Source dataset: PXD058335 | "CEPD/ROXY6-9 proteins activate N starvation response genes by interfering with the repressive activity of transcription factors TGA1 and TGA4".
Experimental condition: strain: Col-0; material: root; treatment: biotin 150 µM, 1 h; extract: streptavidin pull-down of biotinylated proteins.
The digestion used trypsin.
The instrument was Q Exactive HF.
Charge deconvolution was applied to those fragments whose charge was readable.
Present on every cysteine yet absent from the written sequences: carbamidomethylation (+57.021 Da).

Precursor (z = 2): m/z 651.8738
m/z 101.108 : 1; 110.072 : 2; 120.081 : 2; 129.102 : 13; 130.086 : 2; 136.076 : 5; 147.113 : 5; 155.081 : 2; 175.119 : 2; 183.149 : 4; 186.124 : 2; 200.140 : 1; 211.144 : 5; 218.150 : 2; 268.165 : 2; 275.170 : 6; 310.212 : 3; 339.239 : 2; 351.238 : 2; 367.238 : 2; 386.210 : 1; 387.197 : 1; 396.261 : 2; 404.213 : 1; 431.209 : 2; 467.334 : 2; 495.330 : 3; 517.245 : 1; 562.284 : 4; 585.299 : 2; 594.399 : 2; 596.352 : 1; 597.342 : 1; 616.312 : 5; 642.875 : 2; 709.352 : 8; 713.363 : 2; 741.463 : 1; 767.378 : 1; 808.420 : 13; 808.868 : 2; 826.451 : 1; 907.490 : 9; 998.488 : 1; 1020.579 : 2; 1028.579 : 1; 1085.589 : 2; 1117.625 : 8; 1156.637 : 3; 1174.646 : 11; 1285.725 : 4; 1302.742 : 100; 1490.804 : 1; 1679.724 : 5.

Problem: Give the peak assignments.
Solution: 147.113 [y1 +K] | 218.150 [y2 +A] | 275.170 [y3 +G] | 404.213 [y4 +E] | 562.284 [y6 +GT] | 709.352 [y7 +F] | 808.420 [y8 +V] | 907.490 [y9 +V] | 1020.579 [y10 +L] | 1117.625 [y11 +P] | 1174.646 [y12 +G] | 186.124 [b2 +KG] | 396.261 [b4 +PL] | 495.330 [b5 +V] | 594.399 [b6 +V] | 741.463 [b7 +F] | 1028.579 [b10 +GTE] | 1085.589 [b11 +G] | 1156.637 [b12 +A] | 129.102 [y1-H2O] | 130.086 [y1-NH3] | 200.140 [y2-H2O] | 101.108 [a1] | 467.334 [a5] | 642.875 [prec-H2O^2] | 1302.742 [prec] | 268.165 [GPL internal] | 310.212 [PLV internal] | 120.081 [imm. F]

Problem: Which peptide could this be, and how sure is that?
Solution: KGPLVVFGTEGAK - 0.99

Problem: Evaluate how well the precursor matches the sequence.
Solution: Referenced to the computed m/z of 651.8744, the error is -1.0 ppm.

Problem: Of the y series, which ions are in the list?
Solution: y1, y2, y3, y4, y6, y7, y8, y9, y10, y11 and y12.

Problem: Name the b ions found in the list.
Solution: b2, b4, b5, b6, b7, b10, b11 and b12.